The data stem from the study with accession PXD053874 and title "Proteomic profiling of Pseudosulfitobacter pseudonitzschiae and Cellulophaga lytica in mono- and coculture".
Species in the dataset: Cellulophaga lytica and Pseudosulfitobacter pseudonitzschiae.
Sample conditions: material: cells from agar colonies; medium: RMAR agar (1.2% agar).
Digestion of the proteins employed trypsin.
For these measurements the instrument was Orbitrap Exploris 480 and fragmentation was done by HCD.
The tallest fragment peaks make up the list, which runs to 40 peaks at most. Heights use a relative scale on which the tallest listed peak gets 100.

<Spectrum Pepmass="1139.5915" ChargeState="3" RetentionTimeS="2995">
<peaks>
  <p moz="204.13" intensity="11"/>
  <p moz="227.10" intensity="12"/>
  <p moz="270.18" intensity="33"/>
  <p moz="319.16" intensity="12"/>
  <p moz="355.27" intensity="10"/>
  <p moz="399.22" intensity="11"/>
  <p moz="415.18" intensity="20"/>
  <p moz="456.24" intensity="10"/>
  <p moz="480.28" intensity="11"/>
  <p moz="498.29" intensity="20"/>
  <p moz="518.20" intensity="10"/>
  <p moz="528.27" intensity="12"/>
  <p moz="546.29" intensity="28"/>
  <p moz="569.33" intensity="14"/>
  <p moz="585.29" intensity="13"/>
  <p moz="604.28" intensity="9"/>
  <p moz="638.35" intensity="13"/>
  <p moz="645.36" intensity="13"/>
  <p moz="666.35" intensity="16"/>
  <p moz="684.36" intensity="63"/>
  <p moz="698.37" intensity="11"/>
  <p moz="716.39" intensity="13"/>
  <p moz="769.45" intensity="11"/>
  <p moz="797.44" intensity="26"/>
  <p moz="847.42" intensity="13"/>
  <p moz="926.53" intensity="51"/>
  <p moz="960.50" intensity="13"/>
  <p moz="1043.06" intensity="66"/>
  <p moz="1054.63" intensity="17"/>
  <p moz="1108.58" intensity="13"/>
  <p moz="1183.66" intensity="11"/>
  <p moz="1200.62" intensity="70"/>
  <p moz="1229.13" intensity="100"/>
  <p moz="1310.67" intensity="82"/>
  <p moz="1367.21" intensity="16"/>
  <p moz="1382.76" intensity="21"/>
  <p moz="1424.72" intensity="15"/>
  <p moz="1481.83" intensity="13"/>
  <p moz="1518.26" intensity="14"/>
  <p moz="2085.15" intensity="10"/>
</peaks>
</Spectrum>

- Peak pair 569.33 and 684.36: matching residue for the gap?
  The observed gap, 115.03, agrees with the residue mass of aspartate (D), 115.03.

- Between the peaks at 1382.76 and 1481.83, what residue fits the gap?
  The difference is 99.07, which corresponds to valine (V), residue mass 99.07.

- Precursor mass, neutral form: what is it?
  The expression (m/z − 1.00728) × 3 evaluates to 3415.753 Da.

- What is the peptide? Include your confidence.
  VGLLDADIYGPSMPIMFDVAQEKPLAVNIDGK
Match confidence: 0.99

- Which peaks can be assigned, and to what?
  204.13 [y2] | 270.18 [b3] | 319.16 [y3] | 399.22 [int(GLLD)] | 415.18 [int(LDAD)] | 480.28 [b5-H2O] | 498.29 [b5] | 546.29 [y5] | 569.33 [b6] | 604.28 [int(PIMFD)] | 645.36 [y6] | 666.35 [b7-H2O] | 684.36 [b7] | 716.39 [y7] | 769.45 [a8] | 797.44 [b8] | 926.53 [y9] | 960.50 [b9] | 1043.06 [y19 2+] | 1054.63 [y10] | 1108.58 [y20 2+] | 1183.66 [y11] | 1200.62 [y22 2+] | 1229.13 [y23 2+] | 1310.67 [y24 2+] | 1367.21 [y25 2+] | 1382.76 [y13] | 1424.72 [y26 2+] | 1481.83 [y14]

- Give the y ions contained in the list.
  y2, y3, y5, y6, y7, y9, y10, y11, y13, y14, y19, y20, y22, y23, y24, y25 and y26.